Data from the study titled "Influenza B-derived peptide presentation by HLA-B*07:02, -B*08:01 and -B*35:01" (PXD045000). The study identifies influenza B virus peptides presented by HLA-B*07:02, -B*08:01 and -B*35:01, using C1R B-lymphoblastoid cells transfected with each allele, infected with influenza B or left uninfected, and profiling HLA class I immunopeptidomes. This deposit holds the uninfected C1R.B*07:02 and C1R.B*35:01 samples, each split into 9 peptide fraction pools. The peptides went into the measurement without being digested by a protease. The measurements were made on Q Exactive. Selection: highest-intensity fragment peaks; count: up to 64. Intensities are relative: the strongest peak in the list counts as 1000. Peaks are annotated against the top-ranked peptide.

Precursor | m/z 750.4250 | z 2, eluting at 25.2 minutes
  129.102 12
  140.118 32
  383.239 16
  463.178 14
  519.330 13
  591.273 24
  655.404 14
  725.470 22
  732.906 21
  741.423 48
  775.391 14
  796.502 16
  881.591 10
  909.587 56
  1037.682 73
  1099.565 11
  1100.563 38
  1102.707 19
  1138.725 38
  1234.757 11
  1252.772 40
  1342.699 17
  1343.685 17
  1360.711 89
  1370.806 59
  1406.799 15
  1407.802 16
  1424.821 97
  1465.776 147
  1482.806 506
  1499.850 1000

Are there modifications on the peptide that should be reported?
No modifications to list.

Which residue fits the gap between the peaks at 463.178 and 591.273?
The residue matching the gap of 128.095 is lysine (K), residue mass 128.095.

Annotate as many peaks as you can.
1499.850: prec
1424.821: b13
1037.682: b9
1370.806: y13
909.587: b8
741.423: prec-H2O^2
1252.772: b11
1138.725: b10
591.273: y6
725.470: b6
1407.802: b13-NH3
796.502: b7
1406.799: b13-H2O
775.391: y8
655.404: b12^2
463.178: y5
1234.757: b11-H2O
881.591: a8

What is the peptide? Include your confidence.
EVRKLVALKTNGDG (prob. 0.90)

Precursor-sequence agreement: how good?
The m/z should be 750.4306 in theory, so the error is -7.5 ppm.

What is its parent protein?
Tumor necrosis factor alpha-induced protein 3 (TNFAIP3, P21580), residues 88 to 101.